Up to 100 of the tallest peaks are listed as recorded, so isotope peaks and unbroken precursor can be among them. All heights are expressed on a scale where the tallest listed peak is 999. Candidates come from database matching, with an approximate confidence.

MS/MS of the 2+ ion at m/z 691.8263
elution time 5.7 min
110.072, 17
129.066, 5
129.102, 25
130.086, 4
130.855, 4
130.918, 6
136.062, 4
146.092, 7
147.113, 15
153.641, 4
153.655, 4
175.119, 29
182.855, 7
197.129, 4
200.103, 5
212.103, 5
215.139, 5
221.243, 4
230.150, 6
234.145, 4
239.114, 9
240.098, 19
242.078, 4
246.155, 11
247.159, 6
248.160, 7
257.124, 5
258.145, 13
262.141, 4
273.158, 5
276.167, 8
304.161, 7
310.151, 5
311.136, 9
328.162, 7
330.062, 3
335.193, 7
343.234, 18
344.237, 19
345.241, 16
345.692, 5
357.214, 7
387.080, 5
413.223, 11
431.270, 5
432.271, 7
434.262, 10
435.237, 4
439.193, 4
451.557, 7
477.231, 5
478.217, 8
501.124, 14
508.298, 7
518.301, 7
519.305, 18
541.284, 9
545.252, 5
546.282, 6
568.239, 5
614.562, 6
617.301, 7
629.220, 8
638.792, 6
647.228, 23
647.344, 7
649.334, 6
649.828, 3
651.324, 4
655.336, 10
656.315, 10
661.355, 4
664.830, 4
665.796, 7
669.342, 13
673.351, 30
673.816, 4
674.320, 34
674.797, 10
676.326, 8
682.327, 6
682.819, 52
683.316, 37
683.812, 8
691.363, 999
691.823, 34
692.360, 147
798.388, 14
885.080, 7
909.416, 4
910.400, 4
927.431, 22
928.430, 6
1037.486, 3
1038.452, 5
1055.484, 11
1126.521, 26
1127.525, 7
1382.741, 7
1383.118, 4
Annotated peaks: 175.119 y(1) | 276.167 y(2) | 413.223 y(3) | 541.284 y(4) | 669.342 y(5) | 798.388 y(6) | 927.431 y(7) | 1055.484 y(8) | 1126.521 y(9) | 257.124 b(2) | 328.162 b(3) | 909.416 y(7)-H2O | 910.400 y(7)-NH3 | 1038.452 y(8)-NH3 | 239.114 b(2)-H2O | 240.098 b(2)-NH3 | 310.151 b(3)-H2O | 311.136 b(3)-NH3 | 439.193 b(4)-NH3 | 568.239 b(5)-NH3 | 682.819 p-H2O(2+) | 691.823 p(2+) | 110.072 imm H | 683.316 p-H2O(2+) 13C | 683.812 p-H2O(2+) 13C2 | 928.430 y(7) 13C | 1127.525 y(9) 13C
Peptide candidates: {"QQAQEEQQHTR": 0.99}
Calculated mass: 1381.6335 Da
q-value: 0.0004
Source protein: cAMP-dependent protein kinase regulatory subunit (BCY1, P07278)
Observed mass: 1381.638 Da
Residues whose order the peaks leave open: none

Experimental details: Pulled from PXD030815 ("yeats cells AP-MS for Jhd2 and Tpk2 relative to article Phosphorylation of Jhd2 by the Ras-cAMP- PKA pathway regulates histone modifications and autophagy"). Derived from Saccharomyces cerevisiae. Sample conditions: material: affinity-purified protein complexes from cell lysate; medium: YPD rich medium; time: grown to OD600 1.0; extract: anti-FLAG or IgG bead affinity purification, on-bead trypsin digest. enzyme=trypsin. Instrument and fragmentation method: Q Exactive HF, HCD.